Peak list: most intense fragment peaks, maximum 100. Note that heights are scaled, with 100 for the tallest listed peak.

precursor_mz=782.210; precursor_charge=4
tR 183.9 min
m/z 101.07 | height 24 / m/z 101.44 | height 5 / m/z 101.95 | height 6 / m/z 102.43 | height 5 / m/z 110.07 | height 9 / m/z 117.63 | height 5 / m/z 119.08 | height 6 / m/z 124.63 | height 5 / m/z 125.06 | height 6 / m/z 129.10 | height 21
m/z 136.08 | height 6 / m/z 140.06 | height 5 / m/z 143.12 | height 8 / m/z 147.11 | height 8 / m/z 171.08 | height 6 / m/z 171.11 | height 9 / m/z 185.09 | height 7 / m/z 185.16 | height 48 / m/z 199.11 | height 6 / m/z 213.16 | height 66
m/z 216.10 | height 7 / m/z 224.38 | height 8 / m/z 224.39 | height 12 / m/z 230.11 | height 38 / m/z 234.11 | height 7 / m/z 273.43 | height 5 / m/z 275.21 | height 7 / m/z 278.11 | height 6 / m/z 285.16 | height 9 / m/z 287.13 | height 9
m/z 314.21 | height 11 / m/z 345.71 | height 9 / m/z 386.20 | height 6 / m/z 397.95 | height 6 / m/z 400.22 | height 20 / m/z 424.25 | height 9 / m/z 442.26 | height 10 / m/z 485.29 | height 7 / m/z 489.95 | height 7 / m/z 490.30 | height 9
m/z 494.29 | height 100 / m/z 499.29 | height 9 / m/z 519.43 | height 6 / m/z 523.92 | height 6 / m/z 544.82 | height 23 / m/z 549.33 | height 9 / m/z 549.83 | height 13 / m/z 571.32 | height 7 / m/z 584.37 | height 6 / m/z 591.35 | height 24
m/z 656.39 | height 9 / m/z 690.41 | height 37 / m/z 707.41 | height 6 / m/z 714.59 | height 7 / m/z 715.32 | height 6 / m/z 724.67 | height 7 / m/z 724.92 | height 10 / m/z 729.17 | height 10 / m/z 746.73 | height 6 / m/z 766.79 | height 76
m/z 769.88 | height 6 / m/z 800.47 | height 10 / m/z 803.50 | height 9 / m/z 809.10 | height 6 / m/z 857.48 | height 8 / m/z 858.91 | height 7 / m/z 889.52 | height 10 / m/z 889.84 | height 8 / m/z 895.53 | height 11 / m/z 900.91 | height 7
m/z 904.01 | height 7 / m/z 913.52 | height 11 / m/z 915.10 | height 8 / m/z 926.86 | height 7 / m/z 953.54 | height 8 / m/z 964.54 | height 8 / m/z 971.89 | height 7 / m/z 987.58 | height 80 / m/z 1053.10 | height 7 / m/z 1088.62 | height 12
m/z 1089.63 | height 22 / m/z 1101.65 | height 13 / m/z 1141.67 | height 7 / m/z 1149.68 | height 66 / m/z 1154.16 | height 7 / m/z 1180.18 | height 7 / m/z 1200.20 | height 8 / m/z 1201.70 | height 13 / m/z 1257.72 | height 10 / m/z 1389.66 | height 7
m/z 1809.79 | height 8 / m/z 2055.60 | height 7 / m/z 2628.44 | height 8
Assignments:
ion	m/z
y1 +K	147.11
y2 +K	275.21
y4 +TN	490.30
y5 +T	591.35
y6 +V	690.41
y6 2+	345.71
y7 +I	803.50
y9 +PS	987.58
y9 2+	494.29
y10 +T	1088.62
y10 2+	544.82
y11 +L	1201.70
y21 2+	1149.68
y21 3+	766.79
y22 2+ +T	1200.20
y22 3+	800.47
b2 +VL	213.16
b3 +T	314.21
b4 +Q	442.26
b5 +G	499.29
y1-H2O	129.10
y9-H2O 2+	485.29
b4-H2O	424.25
b17-H2O 2+	904.01
b18-H2O 2+	953.54
a2	185.16
int. GI-CO	143.12
int. GI	171.11
int. PS	185.09
int. TP	199.11
int. NT	216.10
int. TQ	230.11
int. GIN	285.16
int. TQG	287.13
int. GINT	386.20
int. LTQG	400.22
Imm-Q	101.07
Imm-H	110.07
y10 13C	1089.63
Proposed peptide: VLTQGINTPPVLVHNQLVLTPSIVTTNKK at M+1
Estimated probability: 0.85
PTMs: none
Elemental formula: C141H242N38O41
Monoisotopic mass: 3123.8020 Da
Matched intensity: 68%
Protein match: Msx2-interacting protein (SPEN, Q96T58)
Location: 2931-2959
Taxon: Homo sapiens

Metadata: The biological material was derived from Homo sapiens. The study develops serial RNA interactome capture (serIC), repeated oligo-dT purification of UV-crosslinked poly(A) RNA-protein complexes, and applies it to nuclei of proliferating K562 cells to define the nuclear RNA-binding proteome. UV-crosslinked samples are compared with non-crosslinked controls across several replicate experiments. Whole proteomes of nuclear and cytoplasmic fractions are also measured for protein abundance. Conditions of this sample: strain: K562; material: nuclei; treatment: UV crosslinking; dose: 0.4 J/cm2 UVC; extract: serial poly(A) RNA interactome capture; method: nanoLC-MS/MS Q Exactive Plus, data-dependent; fraction: strong anion exchange pH 4. Proteolysis was carried out with trypsin. The data were collected using HCD fragmentation.